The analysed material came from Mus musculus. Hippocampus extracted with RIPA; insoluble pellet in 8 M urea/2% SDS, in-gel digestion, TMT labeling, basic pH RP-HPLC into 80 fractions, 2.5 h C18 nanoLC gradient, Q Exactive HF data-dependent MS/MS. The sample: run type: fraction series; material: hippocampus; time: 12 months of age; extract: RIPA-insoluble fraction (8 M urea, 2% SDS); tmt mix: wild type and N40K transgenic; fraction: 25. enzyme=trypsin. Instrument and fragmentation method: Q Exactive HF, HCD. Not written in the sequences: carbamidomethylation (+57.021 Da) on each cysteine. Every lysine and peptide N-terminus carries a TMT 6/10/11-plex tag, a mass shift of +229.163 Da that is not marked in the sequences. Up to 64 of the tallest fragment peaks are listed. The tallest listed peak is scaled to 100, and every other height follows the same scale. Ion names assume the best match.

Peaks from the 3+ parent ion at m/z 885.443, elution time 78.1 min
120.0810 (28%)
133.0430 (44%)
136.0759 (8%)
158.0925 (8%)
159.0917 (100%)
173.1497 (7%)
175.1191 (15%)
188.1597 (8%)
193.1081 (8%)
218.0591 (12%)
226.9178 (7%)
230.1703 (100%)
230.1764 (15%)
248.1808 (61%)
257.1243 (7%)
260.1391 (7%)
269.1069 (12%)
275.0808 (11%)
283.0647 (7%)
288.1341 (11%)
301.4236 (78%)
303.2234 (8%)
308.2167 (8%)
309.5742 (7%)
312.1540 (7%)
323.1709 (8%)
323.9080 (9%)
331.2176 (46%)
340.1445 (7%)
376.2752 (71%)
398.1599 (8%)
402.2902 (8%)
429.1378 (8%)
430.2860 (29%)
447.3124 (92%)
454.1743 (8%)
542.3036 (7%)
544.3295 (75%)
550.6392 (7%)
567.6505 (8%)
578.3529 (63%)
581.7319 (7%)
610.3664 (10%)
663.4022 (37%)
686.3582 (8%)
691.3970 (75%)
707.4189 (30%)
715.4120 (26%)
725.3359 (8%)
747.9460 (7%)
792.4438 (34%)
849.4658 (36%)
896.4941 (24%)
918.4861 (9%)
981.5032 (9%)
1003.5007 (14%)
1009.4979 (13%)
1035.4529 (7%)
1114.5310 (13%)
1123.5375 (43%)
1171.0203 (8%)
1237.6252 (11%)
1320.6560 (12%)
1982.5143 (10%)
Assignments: y1 at 376.2752; y2 at 447.3124; y3 at 578.3529; y4 at 715.4120; y7 at 1003.5007; b1 at 331.2176; b2 at 430.2860; b3 at 544.3295; b4 at 691.3970; b5 at 792.4438; b6 at 849.4658; b7 at 1009.4979; b8 at 1123.5375; y8-NH3 at 1114.5310; b10-NH3 at 1320.6560; a1 at 303.2234; a2 at 402.2902; a4 at 663.4022; a7 at 981.5032; int GC at 218.0591; int QGA at 257.1243; int TW-CO at 260.1391; int HM at 269.1069; int CN at 275.0808; int TW at 288.1341; int HMA at 340.1445; int CHM at 429.1378; F immonium at 120.0810; C(cam) immonium at 133.0430; W immonium at 159.0917; intact tag at 230.1703
Sequences that fit:
#1 TVNFTGCNLTWQGACHMAK | 99%
Backbone bonds with an ion: 13 of 18
From protein: Centrosomal protein of 78 kDa (Cep78, Q6IRU7)
Species: Mus musculus
Stretches of unproven order: L9-Q12, G13-C15